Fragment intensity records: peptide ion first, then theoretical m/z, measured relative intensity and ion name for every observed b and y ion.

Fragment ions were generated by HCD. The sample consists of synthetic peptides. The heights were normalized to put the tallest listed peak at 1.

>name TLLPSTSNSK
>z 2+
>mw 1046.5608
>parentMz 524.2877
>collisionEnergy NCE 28
m/e	RA	annotation
215.139	0.67	b2
328.223	0.10	b3
360.680	0.30	y7++
417.222	0.17	y8++
435.220	0.02	y4
536.267	0.03	y5
623.299	0.07	y6
720.352	1.00	y7
833.436	0.22	y8

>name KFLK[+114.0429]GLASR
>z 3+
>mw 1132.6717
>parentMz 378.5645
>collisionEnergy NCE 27
m/e	RA	annotation
167.098	0.01	y3++
175.119	0.13	y1
223.640	0.03	y4++
262.151	0.22	y2
276.171	0.06	b2
316.200	0.10	b4++
333.188	1.00	y3
344.711	0.20	b5++
373.219	0.16	y6++
389.255	0.18	b3
401.253	0.04	b6++
429.761	0.03	y7++
446.272	0.34	y4
503.294	0.86	y5
631.393	0.11	b4
688.414	0.10	b5
745.432	0.04	y6
801.498	0.02	b6

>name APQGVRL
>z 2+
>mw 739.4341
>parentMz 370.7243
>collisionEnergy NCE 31
m/e	RA	annotation
132.102	0.05	y1
169.097	0.12	b2
288.203	0.09	y2
335.206	0.74	y6++
444.293	0.71	y4
572.352	1.00	y5
669.404	0.10	y6

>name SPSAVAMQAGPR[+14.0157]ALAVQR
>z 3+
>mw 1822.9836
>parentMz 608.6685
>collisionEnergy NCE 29
m/e	RA	annotation
175.119	0.05	y1
185.092	0.19	b2
272.124	0.06	b3
343.161	0.14	b4
442.230	0.08	b5
462.791	0.02	y8++
491.301	0.04	y9++
513.267	0.02	b6
526.820	0.05	y10++
590.849	0.13	y11++
656.369	0.40	y12++
691.888	1.00	y13++
741.422	0.64	y14++
776.941	0.42	y15++
820.457	0.62	y16++
825.443	0.04	b17++

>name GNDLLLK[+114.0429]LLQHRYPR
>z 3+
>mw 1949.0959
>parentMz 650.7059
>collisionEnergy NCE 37
m/e	RA	annotation
172.072	0.23	b2
175.119	0.11	y1
272.172	0.10	y2
287.099	0.61	b3
364.701	0.04	y5++
400.183	0.09	b4
428.730	0.06	y6++
435.235	0.08	y3
485.272	0.18	y7++
541.815	0.25	y8++
591.336	0.02	y4
626.351	0.02	b6
662.883	0.58	y9++
719.425	0.99	y10++
728.395	0.04	y5
775.968	1.00	y11++
832.510	0.29	y12++
856.454	0.02	y6
890.023	0.26	y13++

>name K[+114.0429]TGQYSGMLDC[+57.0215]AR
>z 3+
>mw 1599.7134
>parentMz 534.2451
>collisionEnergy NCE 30
m/e	RA	annotation
175.119	0.07	y1
246.156	0.04	y2
317.652	0.11	y5++
344.193	0.05	b2
383.173	0.04	y6++
390.188	0.04	b6++
406.187	0.41	y3
521.214	0.98	y4
529.273	0.30	b4
634.298	1.00	y5
692.336	0.24	b5
765.338	0.22	y6
779.368	0.05	b6
822.360	0.65	y7
836.390	0.45	b7
909.392	0.20	y8
967.430	0.18	b8

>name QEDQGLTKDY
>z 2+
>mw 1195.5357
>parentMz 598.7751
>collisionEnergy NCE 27
m/e	RA	annotation
182.081	0.35	y1
258.108	0.26	b2
297.108	0.50	y2
373.135	0.39	b3
412.711	0.04	y7++
425.203	0.66	y3
470.225	0.03	y8++
501.194	0.05	b4
508.238	0.38	b9++
526.251	1.00	y4
558.215	0.03	b5
639.335	0.22	y5
671.299	0.07	b6
696.356	0.88	y6
772.347	0.06	b7
824.415	0.16	y7
900.442	0.03	b8
939.442	0.52	y8
1015.469	0.06	b9
1068.484	0.13	y9

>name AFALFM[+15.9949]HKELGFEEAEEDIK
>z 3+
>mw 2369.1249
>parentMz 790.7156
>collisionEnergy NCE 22
m/e	RA	annotation
147.113	0.21	y1
219.113	0.19	b2
260.197	0.81	y2
290.150	0.35	b3
403.234	0.13	b4
504.266	0.09	y4
546.271	0.23	b9++
550.302	0.06	b5
555.253	0.06	y9++
602.813	0.41	b10++
631.324	0.22	b11++
697.338	0.07	b6
704.346	0.24	y6
704.858	0.24	b12++
768.875	0.12	y13++
769.379	1.00	b13++
833.389	0.26	y7
833.900	0.20	b14++
834.397	0.32	b7
837.404	0.15	y14++
869.419	0.10	b15++
910.922	0.15	y15++
933.940	0.11	b16++
984.456	0.32	y16++
998.461	0.05	b17++
1040.998	0.14	y17++
1055.975	0.82	b18++
1076.517	0.27	y18++
1166.521	0.25	y10

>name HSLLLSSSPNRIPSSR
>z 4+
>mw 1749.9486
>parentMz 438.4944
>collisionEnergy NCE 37
m/e	RA	annotation
175.119	0.65	y1
225.098	0.68	b2
239.145	0.16	y6+++
262.151	0.32	y2
280.164	0.05	y5++
338.182	0.64	b3
349.183	0.08	y3
415.236	0.21	y7++
451.266	0.95	b4
463.762	1.00	y8++
507.278	0.42	y9++
550.794	0.57	y10++
559.320	0.18	y5
564.350	0.16	b5
594.310	0.81	y11++

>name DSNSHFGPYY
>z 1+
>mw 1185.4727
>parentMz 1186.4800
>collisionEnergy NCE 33
m/e	RA	annotation
203.066	0.02	b2
317.109	0.03	b3
345.145	0.05	y2
404.141	0.12	b4
442.197	0.15	y3
499.219	0.09	y4
541.200	1.00	b5
646.287	0.06	y5
688.269	0.59	b6
745.290	0.37	b7
783.346	0.16	y6
842.343	0.03	b8
870.378	0.04	y7
1005.406	0.07	b9
1071.453	0.03	y9